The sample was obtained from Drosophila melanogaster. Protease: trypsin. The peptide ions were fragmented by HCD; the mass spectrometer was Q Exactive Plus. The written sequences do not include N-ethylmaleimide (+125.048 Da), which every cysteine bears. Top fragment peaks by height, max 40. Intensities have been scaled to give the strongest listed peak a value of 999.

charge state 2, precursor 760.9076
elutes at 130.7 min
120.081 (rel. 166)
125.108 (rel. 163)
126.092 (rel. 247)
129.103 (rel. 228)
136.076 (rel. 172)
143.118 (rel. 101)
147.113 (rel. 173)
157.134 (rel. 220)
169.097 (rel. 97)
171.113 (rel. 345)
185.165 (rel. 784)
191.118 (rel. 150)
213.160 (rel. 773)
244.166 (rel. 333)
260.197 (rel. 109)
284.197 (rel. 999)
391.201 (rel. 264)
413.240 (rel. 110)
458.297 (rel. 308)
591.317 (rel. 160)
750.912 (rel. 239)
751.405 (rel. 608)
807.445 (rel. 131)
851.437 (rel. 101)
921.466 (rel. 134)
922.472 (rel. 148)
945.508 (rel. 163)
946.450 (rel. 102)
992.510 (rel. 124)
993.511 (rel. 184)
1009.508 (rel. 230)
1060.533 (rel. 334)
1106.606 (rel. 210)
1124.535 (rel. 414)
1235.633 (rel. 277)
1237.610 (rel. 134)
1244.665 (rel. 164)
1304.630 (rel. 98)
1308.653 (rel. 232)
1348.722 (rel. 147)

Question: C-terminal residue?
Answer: Lysine, written K.

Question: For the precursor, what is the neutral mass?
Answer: Take the m/z, subtract 1.00728, multiply what remains by 2, and you get 1519.801 Da.

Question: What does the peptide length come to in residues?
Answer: Residue count: 14.

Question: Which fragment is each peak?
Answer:
| m/z | ion |
|---|---|
| 129.103 | y1-H2O |
| 143.118 | internal-VA-CO |
| 147.113 | y1 |
| 171.113 | internal-VA |
| 185.165 | a2 |
| 213.160 | b2 |
| 244.166 | y2 |
| 284.197 | b3 |
| 391.201 | y3 |
| 591.317 | y5 |
| 851.437 | y7 |
| 945.508 | y9-CH4SO |
| 1009.508 | y9 |
| 1060.533 | y10-CH4SO |
| 1124.535 | y10 |
| 1237.610 | y11 |
| 1244.665 | y12-CH4SO |
| 1308.653 | y12 |

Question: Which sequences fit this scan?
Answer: IVAIDGTM[+15.9949]ITVM[+15.9949]PK (secure, 99%)

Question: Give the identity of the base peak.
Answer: m/z 284.197 is b3: the first 3 residues (IVA), charge 1+.